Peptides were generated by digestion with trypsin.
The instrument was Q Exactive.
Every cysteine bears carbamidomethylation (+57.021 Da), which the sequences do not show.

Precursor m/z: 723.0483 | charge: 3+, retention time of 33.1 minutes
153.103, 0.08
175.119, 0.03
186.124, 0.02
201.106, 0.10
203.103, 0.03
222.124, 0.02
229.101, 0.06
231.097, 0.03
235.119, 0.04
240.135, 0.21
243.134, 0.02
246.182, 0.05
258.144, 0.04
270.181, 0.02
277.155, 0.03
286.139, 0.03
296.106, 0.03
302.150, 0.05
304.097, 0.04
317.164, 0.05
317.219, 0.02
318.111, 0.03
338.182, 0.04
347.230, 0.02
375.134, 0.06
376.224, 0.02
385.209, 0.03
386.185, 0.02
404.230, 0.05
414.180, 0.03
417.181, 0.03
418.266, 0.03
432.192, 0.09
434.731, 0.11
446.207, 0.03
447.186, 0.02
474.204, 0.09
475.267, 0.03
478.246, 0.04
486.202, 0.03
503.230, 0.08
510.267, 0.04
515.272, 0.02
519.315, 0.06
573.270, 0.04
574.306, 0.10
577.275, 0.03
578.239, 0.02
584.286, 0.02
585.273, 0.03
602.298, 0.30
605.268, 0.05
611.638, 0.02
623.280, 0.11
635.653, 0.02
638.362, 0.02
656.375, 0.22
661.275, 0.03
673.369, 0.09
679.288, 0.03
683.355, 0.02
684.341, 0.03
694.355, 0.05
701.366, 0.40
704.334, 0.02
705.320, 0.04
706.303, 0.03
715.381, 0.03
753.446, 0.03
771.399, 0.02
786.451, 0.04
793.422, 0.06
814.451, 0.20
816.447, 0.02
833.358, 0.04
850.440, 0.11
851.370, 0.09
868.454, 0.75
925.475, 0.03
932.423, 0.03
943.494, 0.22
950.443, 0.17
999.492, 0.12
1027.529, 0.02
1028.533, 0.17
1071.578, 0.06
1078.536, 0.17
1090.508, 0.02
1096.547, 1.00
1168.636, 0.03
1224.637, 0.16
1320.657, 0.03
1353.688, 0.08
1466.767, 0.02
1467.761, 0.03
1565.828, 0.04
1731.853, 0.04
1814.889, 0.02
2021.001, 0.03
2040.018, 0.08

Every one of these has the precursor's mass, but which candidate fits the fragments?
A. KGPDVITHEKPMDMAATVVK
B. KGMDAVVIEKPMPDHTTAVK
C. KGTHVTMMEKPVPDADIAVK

Choice B, KGMDAVVIEKPMPDHTTAVK. Compare the matched b and y ions: 3 for A, 24 for B and 4 for C.

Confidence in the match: 0.99
What each peak is: y10 = 1096.547, y8 = 868.454, b7 = 701.366, b6 = 602.298, y6 = 656.375, b9 = 943.494, int. EK-18 = 240.135, b8 = 814.451, y10-18 = 1078.536, y11 = 1224.637, y9 = 999.492, int. PDHTTA = 623.280, y8-18 = 850.440, y8^2+ = 434.731, a6 = 574.306, int. PM-28 = 201.106, b4 = 432.192, a7 = 673.369, y12 = 1353.688, b5 = 503.230, b10 = 1071.578, y5 = 519.315, int. GMDA = 375.134, int. PM = 229.101, b3 = 317.164, y2 = 246.182, a8 = 786.451, y14 = 1565.828, int. EK = 258.144, int. GMD = 304.097, b16-18 = 1731.853, int. DAV = 286.139, b6-17 = 585.273, y4 = 418.266, int. MDAV = 417.181, int. TT = 203.103, b4-18 = 414.180, b7-17 = 684.341, int. PMPDHT = 679.288, int. MDA = 318.111, b5-17 = 486.202, b11 = 1168.636, b9-18 = 925.475, int. DAVV = 385.209, int. PMPDH = 578.239, y3 = 317.219, int. IE = 243.134, y6-18 = 638.362, b7-18 = 683.355, b2 = 186.124, b6-18 = 584.286, y7 = 771.399, int. AVV = 270.181, y13 = 1466.767